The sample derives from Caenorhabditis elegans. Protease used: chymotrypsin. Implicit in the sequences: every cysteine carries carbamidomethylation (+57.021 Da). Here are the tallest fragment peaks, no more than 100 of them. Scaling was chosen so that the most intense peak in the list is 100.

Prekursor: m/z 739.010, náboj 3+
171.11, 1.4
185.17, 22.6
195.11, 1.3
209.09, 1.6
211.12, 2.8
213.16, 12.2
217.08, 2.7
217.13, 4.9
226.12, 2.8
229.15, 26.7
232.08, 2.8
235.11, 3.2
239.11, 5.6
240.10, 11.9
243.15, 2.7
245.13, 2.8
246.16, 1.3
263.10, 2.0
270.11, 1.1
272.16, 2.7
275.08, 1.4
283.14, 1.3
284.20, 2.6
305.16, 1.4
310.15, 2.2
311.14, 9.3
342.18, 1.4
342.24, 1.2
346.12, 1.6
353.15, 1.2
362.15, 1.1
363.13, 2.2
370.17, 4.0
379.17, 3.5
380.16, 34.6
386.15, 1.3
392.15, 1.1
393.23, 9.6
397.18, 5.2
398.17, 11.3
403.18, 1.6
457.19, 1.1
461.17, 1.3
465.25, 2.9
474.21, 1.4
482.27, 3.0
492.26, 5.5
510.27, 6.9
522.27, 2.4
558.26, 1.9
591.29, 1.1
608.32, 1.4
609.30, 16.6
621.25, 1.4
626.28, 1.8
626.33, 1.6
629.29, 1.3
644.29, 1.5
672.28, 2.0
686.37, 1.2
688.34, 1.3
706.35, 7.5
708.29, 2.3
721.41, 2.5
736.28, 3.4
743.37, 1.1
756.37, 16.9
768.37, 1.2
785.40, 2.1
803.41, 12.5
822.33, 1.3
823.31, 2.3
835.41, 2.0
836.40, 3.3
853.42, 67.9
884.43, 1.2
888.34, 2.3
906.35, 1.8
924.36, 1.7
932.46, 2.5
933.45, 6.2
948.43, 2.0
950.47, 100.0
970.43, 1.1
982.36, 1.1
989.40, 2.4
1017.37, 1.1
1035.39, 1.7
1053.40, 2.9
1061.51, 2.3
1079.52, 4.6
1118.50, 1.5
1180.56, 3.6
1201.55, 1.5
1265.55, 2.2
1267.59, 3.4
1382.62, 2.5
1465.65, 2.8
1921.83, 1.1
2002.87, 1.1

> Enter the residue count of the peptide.
It has 19 residues.

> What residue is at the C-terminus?
Phenylalanine, written F.

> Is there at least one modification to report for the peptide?
Yes. To be listed: oxidation on M7.

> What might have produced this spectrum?
* IVACNKM[+15.9949]DSTEPPFSEARF, 99%

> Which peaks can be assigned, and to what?
171.11 internal-VA, 185.17 a_2, 195.11 internal-PP, 213.16 b_2, 217.08 internal-SE, 217.13 internal-PF-CO, 232.08 internal-AC, 235.11 internal-FS, 243.15 internal-NK, 245.13 internal-PF, 275.08 internal-CN, 284.20 b_3, 305.16 y_2-NH3, 342.18 internal-PPF, 346.12 internal-ACN, 370.17 y_6-NH3++, 393.23 y_3, 403.18 internal-CNK, 474.21 internal-ACNK, 522.27 y_4, 558.26 internal-PPFSE, 591.29 y_5-H2O, 609.30 y_5, 629.29 internal-PPFSEA, 686.37 b_6, 688.34 internal-PFSEAR, 756.37 y_6, 835.41 y_7-H2O, 836.40 y_7-NH3, 853.42 y_7, 884.43 b_8-CH4SO, 932.46 y_8-H2O, 933.45 y_8-NH3, 948.43 b_8, 950.47 y_8, 1061.51 y_9-H2O, 1079.52 y_9, 1118.50 b_10-H2O, 1180.56 y_10, 1201.55 b_11-CH4SO, 1265.55 b_11, 1267.59 y_11, 1382.62 y_12, 1465.65 y_13-CH4SO, 2002.87 y_17

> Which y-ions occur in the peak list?
y3, y4, y5, y6, y7, y8, y9, y10, y11, y12 and y17.

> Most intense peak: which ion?
Identity of m/z 950.47: y_8 - the last 8 residues (PPFSEARF), charge 1+.

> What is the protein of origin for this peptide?
Elongation factor 1-alpha (eef-1A.1, P53013), residues 149 to 167.

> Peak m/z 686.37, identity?
m/z 686.37 is due to b_6, that is, the first 6 residues (IVACNK), charge 1+.